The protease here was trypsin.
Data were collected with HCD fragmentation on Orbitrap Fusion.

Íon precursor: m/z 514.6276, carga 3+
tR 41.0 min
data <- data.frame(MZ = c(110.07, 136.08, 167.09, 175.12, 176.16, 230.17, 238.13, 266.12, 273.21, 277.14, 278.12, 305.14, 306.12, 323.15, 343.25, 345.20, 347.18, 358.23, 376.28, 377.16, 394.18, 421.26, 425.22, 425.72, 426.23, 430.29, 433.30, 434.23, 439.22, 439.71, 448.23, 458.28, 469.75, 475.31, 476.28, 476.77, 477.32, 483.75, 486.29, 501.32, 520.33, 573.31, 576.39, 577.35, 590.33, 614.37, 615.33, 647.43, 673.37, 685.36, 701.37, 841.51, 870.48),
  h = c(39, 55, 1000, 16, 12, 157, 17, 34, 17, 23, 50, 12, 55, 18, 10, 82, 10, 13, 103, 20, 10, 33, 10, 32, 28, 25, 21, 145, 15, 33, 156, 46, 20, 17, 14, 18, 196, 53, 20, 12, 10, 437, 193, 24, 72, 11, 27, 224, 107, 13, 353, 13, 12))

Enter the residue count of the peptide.
It contains 9 residues.

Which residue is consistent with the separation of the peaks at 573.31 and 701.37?
A residue mass of 128.06, that of glutamine (Q), matches the observed gap of 128.06.

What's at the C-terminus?
Lysine (K)

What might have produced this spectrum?
[+229.1629]-DIDQH[+57.0215]AVTK[+229.1629], 0.90

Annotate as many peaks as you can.
imm(H) 110.07, whole tag 230.17, H[+57.0215]A-CO internal 238.13, H[+57.0215]A internal 266.12, QH[+57.0215] internal 323.15, b1 345.20, y1 376.28, QH[+57.0215]A internal 394.18, y5(2+) 421.26, a2 430.29, b5-H2O(2+) 439.22, b5-NH3(2+) 439.71, b5(2+) 448.23, b2 458.28, y6-H2O(2+) 476.28, y6-NH3(2+) 476.77, y2 477.32, b6(2+) 483.75, b3 573.31, y3 576.39, y8-H2O(2+) 590.33, y4 647.43, a4 673.37, b4 701.37, y5 841.51

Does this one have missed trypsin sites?
None.

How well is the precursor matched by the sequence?
Computed m/z 514.6278, giving -0.3 ppm error.

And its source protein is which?
Small ribosomal subunit protein eS19A (RpS19a, P39018), residues 8 to 16.